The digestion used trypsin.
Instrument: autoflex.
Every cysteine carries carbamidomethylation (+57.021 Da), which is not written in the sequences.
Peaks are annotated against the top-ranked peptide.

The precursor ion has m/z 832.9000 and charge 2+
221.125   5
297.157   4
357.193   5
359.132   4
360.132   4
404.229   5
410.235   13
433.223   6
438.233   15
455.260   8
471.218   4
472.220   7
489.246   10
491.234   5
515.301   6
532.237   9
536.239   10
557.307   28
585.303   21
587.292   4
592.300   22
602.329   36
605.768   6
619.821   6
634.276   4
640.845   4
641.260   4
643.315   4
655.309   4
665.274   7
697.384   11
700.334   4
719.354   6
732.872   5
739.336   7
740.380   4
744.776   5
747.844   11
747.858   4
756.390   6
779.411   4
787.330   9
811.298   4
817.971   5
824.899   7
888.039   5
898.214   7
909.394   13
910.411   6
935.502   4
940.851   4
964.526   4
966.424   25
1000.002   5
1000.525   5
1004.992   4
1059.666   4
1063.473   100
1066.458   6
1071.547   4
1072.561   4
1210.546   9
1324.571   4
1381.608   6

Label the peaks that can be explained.
1063.473 y9 | 602.329 b6 | 966.424 y8 | 585.303 b6-NH3 | 438.233 b5-NH3 | 909.394 y7 | 747.844 y13++ | 536.239 y4 | 532.237 y9++ | 1210.546 y10 | 455.260 b5 | 739.336 y13-NH3++ | 665.274 y5 | 756.390 b8 | 1381.608 y12 | 605.768 y10++ | 1000.525 b10 | 1324.571 y11

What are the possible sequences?
GLLGNFPGPFEEEMK 99%

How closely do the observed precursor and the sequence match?
Against the calculated m/z of 832.9031, the error is -3.7 ppm.